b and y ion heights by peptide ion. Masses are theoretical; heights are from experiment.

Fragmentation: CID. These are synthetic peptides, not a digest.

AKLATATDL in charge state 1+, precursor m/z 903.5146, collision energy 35
313.223 ... 3.0 = b3
384.261 ... 7.0 = b4
419.214 ... 1.0 = y4
485.308 ... 16.0 = b5
520.261 ... 7.0 = y5
556.345 ... 32.0 = b6
591.298 ... 6.0 = y6
657.393 ... 35.0 = b7
704.383 ... 12.0 = y7
772.420 ... 100.0 = b8
832.477 ... 4.0 = y8

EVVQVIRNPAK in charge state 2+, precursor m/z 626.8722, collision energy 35
218.150 ... 1.0 = y2
229.118 ... 18.0 = b2
315.203 ... 28.0 = y3
328.187 ... 9.0 = b3
399.253 ... 2.0 = y7^2+
412.753 ... 3.0 = b7^2+
429.246 ... 18.0 = y4
456.245 ... 18.0 = b4
463.283 ... 19.0 = y8^2+
469.775 ... 19.0 = b8^2+
512.817 ... 100.0 = y9^2+
518.301 ... 10.0 = b9^2+
553.819 ... 13.0 = b10^2+
555.314 ... 19.0 = b5
562.351 ... 30.0 = y10^2+
585.347 ... 51.0 = y5
668.398 ... 4.0 = b6
698.431 ... 71.0 = y6
797.499 ... 48.0 = y7
824.499 ... 28.0 = b7
925.558 ... 39.0 = y8
938.542 ... 65.0 = b8
1024.626 ... 18.0 = y9
1106.632 ... 37.0 = b10
1123.695 ... 2.0 = y10

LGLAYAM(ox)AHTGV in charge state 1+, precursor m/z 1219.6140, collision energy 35
413.214 ... 4.0 = y4
484.251 ... 4.0 = y5
631.287 ... 7.0 = y6
702.324 ... 11.0 = y7
736.370 ... 6.0 = b7
807.407 ... 11.0 = b8
865.387 ... 11.0 = y8
936.424 ... 14.0 = y9
944.466 ... 69.0 = b9
1045.514 ... 100.0 = b10
1049.508 ... 11.0 = y10
1102.535 ... 39.0 = b11
1106.530 ... 3.0 = y11

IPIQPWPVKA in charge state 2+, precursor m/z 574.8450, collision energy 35
211.144 ... 8.0 = b2
218.150 ... 12.0 = y2
317.218 ... 3.0 = y3
324.228 ... 3.0 = b3
414.271 ... 19.0 = y4
452.287 ... 18.0 = b4
469.777 ... 1.0 = y8^2+
518.303 ... 100.0 = y9^2+
530.321 ... 14.0 = b9^2+
549.340 ... 2.0 = b5
600.350 ... 2.0 = y5
697.403 ... 54.0 = y6
735.419 ... 19.0 = b6
825.462 ... 8.0 = y7
832.472 ... 2.0 = b7
931.540 ... 73.0 = b8
938.546 ... 18.0 = y8
1035.599 ... 7.0 = y9

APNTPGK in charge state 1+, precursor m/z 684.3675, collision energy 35
204.134 ... 3.0 = y2
283.140 ... 21.0 = b3
301.187 ... 100.0 = y3
384.188 ... 83.0 = b4
402.235 ... 57.0 = y4
481.241 ... 12.0 = b5
516.278 ... 32.0 = y5
538.262 ... 19.0 = b6
613.330 ... 17.0 = y6

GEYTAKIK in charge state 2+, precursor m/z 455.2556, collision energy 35
147.113 ... 5.0 = y1
187.071 ... 23.0 = b2
260.197 ... 8.0 = y2
350.135 ... 8.0 = b3
362.224 ... 100.0 = y6^2+
388.292 ... 10.0 = y3
426.745 ... 6.0 = y7^2+
459.329 ... 9.0 = y4
522.219 ... 4.0 = b5
560.377 ... 53.0 = y5
650.314 ... 2.0 = b6
723.440 ... 72.0 = y6
763.398 ... 17.0 = b7

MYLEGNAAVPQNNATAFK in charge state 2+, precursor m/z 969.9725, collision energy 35
537.303 ... 1.0 = y5
765.389 ... 1.0 = y7
766.379 ... 1.0 = y15^2+
779.339 ... 2.0 = b7
850.376 ... 3.0 = b8
904.452 ... 3.0 = y17^2+
949.445 ... 30.0 = b9
990.500 ... 100.0 = y9
1089.569 ... 11.0 = y10
1160.606 ... 8.0 = y11
1231.643 ... 2.0 = y12
1402.642 ... 3.0 = b13

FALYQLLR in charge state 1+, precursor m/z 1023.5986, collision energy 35
288.203 ... 2.0 = y2
332.197 ... 35.0 = b3
401.287 ... 18.0 = y3
495.260 ... 29.0 = b4
529.346 ... 27.0 = y4
623.319 ... 49.0 = b5
692.409 ... 35.0 = y5
736.403 ... 100.0 = b6
805.493 ... 37.0 = y6
849.487 ... 38.0 = b7
876.530 ... 40.0 = y7

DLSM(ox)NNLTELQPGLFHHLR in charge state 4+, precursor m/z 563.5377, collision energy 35
229.118 ... 5.9 = b2
326.187 ... 2.4 = y8^3+
355.198 ... 1.2 = y5^2+
368.874 ... 1.2 = y9^3+
406.568 ... 3.5 = y10^3+
440.251 ... 1.2 = y7^2+
449.582 ... 5.9 = y11^3+
463.186 ... 2.4 = b4
483.265 ... 11.8 = y12^3+
488.777 ... 68.2 = y8^2+
520.960 ... 2.4 = y13^3+
552.807 ... 11.8 = y9^2+
577.229 ... 1.2 = b5
596.988 ... 1.2 = y15^3+
609.349 ... 30.6 = y10^2+
646.000 ... 3.5 = y16^3+
673.870 ... 51.8 = y11^2+
675.011 ... 41.2 = y17^3+
691.272 ... 17.7 = b6
693.011 ... 1.2 = b18^3+
712.705 ... 1.2 = y18^3+
724.394 ... 100.0 = y12^2+
804.356 ... 9.4 = b7
905.403 ... 2.4 = b8
1034.446 ... 8.2 = b9

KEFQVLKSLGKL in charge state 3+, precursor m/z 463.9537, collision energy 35
132.102 ... 2.0 = y1
203.110 ... 15.0 = b3^2+
258.145 ... 2.0 = b2
259.171 ... 4.0 = y5^2+
260.197 ... 4.0 = y2
267.140 ... 1.0 = b4^2+
316.674 ... 2.0 = b5^2+
317.218 ... 11.0 = y3
323.218 ... 6.0 = y6^2+
373.216 ... 2.0 = b6^2+
379.760 ... 8.0 = y7^2+
405.213 ... 27.0 = b3
429.295 ... 7.0 = y8^2+
430.302 ... 8.0 = y4
437.263 ... 13.0 = b7^2+
480.779 ... 4.0 = b8^2+
493.324 ... 4.0 = y9^2+
517.334 ... 38.0 = y5
533.272 ... 9.0 = b4
537.321 ... 8.0 = b9^2+
565.832 ... 13.0 = b10^2+
566.858 ... 51.0 = y10^2+
629.880 ... 100.0 = b11^2+
631.379 ... 91.0 = y11^2+
632.340 ... 82.0 = b5
645.429 ... 22.0 = y6
745.424 ... 18.0 = b6
758.513 ... 7.0 = y7
857.582 ... 6.0 = y8
873.519 ... 3.0 = b7
1130.657 ... 2.0 = b10

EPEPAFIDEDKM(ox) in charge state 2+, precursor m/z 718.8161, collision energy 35
227.103 ... 6.0 = b2
294.148 ... 4.0 = y2
356.145 ... 1.0 = b3
409.175 ... 8.0 = y3
538.218 ... 7.0 = y4
541.247 ... 49.0 = y9^2+
605.768 ... 5.0 = y10^2+
636.293 ... 3.0 = b11^2+
653.245 ... 100.0 = y5
654.295 ... 29.0 = y11^2+
671.304 ... 1.0 = b6
766.329 ... 86.0 = y6
784.388 ... 2.0 = b7
899.415 ... 2.0 = b8
913.397 ... 34.0 = y7
984.434 ... 2.0 = y8
1081.487 ... 17.0 = y9
1271.579 ... 2.0 = b11

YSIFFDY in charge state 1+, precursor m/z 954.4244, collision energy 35
297.108 ... 6.0 = y2
364.187 ... 10.0 = b3
444.177 ... 12.0 = y3
511.255 ... 32.0 = b4
591.245 ... 47.0 = y4
658.324 ... 28.0 = b5
704.329 ... 31.0 = y5
773.350 ... 100.0 = b6
791.361 ... 9.0 = y6